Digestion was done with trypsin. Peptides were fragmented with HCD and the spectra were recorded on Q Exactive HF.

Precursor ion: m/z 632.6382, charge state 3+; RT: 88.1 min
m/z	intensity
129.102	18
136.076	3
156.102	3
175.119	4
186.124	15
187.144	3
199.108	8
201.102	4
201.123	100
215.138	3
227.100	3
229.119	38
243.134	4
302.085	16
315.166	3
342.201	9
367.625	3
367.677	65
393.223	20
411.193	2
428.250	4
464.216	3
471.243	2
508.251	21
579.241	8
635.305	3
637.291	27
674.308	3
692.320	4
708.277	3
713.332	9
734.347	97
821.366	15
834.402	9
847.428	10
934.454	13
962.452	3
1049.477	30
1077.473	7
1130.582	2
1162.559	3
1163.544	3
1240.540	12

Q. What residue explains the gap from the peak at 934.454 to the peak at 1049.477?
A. The residue mass of aspartate (D) is 115.027, which matches the gap of 115.023.

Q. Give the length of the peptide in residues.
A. 16 residues long.

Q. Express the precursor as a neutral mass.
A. The expression (m/z − 1.00728) × 3 evaluates to 1894.893 Da.

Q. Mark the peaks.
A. 136.08 is imm(Y), 175.12 is y1, 186.12 is int. GK, 199.11 is int. PE-CO, 201.12 is a2, 215.14 is int. LE-CO, 227.10 is int. PE, 229.12 is b2, 243.13 is int. LE, 315.17 is int. EGK, 342.20 is b3, 367.68 is y6²⁺, 393.22 is y3, 428.25 is int. LEGK, 464.22 is int. GKYD, 471.24 is b4, 508.25 is y4, 637.29 is y5, 713.33 is y12²⁺, 734.35 is y6, 834.40 is y14²⁺, 847.43 is y7, 934.45 is b8, 962.45 is y8, 1049.48 is b9, 1077.47 is y9, 1162.56 is b10, 1240.54 is y10

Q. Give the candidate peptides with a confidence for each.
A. DILEGKYDDLPEDAFR
Match confidence: confident